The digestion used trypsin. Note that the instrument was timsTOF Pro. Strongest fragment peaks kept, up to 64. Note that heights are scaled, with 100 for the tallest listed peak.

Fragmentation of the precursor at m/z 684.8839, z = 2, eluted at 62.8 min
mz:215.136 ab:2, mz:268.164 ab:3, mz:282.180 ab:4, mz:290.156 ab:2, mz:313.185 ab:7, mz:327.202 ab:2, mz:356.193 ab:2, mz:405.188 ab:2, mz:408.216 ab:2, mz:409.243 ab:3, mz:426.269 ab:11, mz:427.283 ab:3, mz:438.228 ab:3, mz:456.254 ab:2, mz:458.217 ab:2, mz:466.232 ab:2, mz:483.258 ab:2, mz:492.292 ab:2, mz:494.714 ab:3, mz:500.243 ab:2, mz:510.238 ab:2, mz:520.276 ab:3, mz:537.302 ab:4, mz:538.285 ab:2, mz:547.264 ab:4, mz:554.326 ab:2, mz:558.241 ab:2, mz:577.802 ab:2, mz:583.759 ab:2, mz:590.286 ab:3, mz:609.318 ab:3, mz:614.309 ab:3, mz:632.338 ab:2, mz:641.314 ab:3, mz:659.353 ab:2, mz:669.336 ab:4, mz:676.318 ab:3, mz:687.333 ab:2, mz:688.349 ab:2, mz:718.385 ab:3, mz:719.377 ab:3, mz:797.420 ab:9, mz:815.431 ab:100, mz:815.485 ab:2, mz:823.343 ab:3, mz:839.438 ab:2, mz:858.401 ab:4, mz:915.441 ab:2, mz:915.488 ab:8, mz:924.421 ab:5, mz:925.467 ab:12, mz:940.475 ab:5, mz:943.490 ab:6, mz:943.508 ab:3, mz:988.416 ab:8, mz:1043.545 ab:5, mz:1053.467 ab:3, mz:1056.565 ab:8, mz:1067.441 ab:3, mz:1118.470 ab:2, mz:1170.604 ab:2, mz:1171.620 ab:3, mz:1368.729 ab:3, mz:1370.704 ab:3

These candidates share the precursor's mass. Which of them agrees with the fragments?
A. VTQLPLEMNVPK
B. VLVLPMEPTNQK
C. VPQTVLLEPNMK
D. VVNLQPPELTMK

Final answer: D, VVNLQPPELTMK.

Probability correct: 99%
Peak labels:
mz,ion
815.431,y7
925.467,y8-H2O
426.269,b4
797.420,y7-H2O
1056.565,y9
313.185,b3
943.490,y8
537.302,b5-NH3
520.276,y9-NH3++
718.385,y6
409.243,b4-NH3
1170.604,y10
492.292,y4
554.326,b5
408.216,y7++
356.193,int. NLQ
538.285,int. PPELT
327.202,int. VNL
215.136,int. LT